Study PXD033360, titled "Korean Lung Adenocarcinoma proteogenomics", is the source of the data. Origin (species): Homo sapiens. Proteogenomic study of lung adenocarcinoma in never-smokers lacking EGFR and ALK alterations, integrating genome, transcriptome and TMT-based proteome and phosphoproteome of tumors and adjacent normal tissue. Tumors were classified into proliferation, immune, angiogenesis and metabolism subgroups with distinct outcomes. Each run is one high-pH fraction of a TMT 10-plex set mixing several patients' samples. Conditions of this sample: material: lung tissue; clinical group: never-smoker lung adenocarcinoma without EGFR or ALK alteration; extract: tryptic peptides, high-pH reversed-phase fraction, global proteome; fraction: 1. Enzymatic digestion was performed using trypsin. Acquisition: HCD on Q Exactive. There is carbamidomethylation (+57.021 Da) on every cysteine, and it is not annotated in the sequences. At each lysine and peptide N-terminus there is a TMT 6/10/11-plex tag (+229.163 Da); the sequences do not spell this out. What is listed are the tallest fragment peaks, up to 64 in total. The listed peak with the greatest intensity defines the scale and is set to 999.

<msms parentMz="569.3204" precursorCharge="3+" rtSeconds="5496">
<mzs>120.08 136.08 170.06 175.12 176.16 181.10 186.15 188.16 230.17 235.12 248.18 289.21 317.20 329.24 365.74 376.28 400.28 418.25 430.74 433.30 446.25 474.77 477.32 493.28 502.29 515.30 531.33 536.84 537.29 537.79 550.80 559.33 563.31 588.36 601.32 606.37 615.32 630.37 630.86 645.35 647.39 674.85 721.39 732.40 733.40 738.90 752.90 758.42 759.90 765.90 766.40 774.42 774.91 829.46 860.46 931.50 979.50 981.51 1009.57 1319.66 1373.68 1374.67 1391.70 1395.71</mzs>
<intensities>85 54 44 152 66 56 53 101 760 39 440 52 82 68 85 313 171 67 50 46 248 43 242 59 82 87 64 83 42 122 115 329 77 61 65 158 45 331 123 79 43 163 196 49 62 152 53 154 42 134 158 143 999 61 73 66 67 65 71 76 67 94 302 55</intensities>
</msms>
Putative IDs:
1) SELAQARDETK	99%
PTMs: only the fixed ones
Chemical formula: C66[13C]8H126N18[15N]2O25
Share of listed intensity explained: 44%
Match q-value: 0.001
Source protein: Radixin (RDX, P35241)
Location: 533-543
Taxon: Homo sapiens
Precursor neutral mass: 1704.939 Da
Termini: one end was not made by the enzyme
Peak annotations:
376.28 → y1+
477.32 → y2+
606.37 → y3+
721.39 → y4+
474.77 → y6++
630.86 → y9++
317.20 → b1+
446.25 → b2+
559.33 → b3+
630.37 → b4+
758.42 → b5+
829.46 → b6+
493.28 → b7++
550.80 → b8++
615.32 → b9++
588.36 → y3-H2O+
860.46 → y5-NH3+
430.74 → y5-NH3++
931.50 → y6-NH3+
289.21 → a1+
418.25 → a2+
531.33 → a3+
563.31 → precursor-H2O+++
230.17 → whole tag